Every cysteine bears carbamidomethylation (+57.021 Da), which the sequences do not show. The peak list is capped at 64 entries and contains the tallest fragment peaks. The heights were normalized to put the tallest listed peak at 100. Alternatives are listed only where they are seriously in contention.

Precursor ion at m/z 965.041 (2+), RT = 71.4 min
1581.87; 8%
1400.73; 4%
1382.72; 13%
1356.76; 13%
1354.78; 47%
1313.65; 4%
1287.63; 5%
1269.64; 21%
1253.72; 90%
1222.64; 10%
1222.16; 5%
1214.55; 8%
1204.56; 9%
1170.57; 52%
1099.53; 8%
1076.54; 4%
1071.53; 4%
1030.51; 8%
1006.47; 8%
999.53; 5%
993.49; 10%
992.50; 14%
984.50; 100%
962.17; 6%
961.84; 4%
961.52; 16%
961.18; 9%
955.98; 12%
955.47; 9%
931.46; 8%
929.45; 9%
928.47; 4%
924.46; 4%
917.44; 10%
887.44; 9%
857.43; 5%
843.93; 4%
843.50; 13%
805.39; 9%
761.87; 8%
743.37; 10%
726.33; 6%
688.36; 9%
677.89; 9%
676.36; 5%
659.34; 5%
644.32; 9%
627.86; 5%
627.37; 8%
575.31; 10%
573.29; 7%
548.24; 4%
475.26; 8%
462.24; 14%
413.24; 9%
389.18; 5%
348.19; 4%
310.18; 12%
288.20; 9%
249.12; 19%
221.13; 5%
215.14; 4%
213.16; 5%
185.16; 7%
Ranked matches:
1. TFVNITPAE(me)VGVLVGKDR (very low)
Identified fragments: 1253.72 -> y12, 1354.78 -> y13, 249.12 -> b2, 462.24 -> b4, 843.50 -> y8, 575.31 -> b5, 677.89 -> y13^2+, 1581.87 -> y15, 475.26 -> y4, 627.37 -> y12^2+, 676.36 -> b6, 659.34 -> b6-NH3, 221.13 -> a2, 348.19 -> b3

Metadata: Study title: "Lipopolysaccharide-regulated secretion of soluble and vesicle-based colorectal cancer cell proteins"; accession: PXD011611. Sample: Homo sapiens. The sample: health: colorectal cancer. Digestion: trypsin. Peptides were fragmented with HCD and the spectra were recorded on Q Exactive.